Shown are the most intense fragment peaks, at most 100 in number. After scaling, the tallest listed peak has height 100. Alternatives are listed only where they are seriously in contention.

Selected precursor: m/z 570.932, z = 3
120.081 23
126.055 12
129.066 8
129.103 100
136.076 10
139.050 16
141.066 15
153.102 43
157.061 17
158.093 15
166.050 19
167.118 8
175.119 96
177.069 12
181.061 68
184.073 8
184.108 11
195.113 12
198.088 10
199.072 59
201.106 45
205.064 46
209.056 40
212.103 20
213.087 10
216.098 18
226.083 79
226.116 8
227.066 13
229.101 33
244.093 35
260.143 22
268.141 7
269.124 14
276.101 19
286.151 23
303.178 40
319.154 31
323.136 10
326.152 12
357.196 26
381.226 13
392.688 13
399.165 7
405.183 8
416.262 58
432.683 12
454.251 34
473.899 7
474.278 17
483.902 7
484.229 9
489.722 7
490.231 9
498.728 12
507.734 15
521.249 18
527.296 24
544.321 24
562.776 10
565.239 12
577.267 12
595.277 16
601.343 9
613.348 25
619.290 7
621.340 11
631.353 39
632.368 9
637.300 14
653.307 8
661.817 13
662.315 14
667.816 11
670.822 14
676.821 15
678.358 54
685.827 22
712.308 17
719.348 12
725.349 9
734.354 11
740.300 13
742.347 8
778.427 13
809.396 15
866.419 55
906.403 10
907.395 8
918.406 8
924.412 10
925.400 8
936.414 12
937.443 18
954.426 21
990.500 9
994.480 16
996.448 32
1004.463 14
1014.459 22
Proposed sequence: ENPPMKPDFSQLQR + an aluminium ion in place of three protons (+23.958 Da) (site open)
Confidence in the match: 90%
Species: Homo sapiens
Interpreted peaks:
- 175.119: y1
- 303.178: y2
- 416.262: y3
- 544.321: y4
- 631.353: y5
- 778.427: y6
- 1014.459: y8
- 507.734: y8++
- 637.300: y10++
- 685.827: y11++
- 734.354: y12++
- 244.093: b2
- 158.093: y1-NH3
- 286.151: y2-NH3
- 527.296: y4-NH3
- 613.348: y5-H2O
- 996.448: y8-H2O
- 498.728: y8-H2O++
- 562.776: y9-H2O++
- 676.821: y11-H2O++
- 725.349: y12-H2O++
- 226.083: b2-H2O
- 227.066: b2-NH3
- 323.136: b3-H2O
- 216.098: a2
- 326.152: internal PPM
- 357.196: internal PMK
- 454.251: internal PPMK
- 740.300: internal PMKPD(al)F
- 120.081: imm(F)

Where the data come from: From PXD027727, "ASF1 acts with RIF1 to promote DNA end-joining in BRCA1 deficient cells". The sample under study is from Homo sapiens. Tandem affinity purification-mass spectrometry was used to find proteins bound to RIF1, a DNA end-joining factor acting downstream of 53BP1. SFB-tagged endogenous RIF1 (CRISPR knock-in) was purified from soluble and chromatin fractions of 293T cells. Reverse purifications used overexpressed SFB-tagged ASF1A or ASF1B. Experimental condition: strain: HEK293T; material: cells; genotype: overexpression of SFB-tagged ASF1B; treatment: bait: SFB-ASF1B; extract: tandem affinity purification. Protease for the digest: trypsin. Mass spectrometer: Q Exactive HF. Fragmentation method: HCD.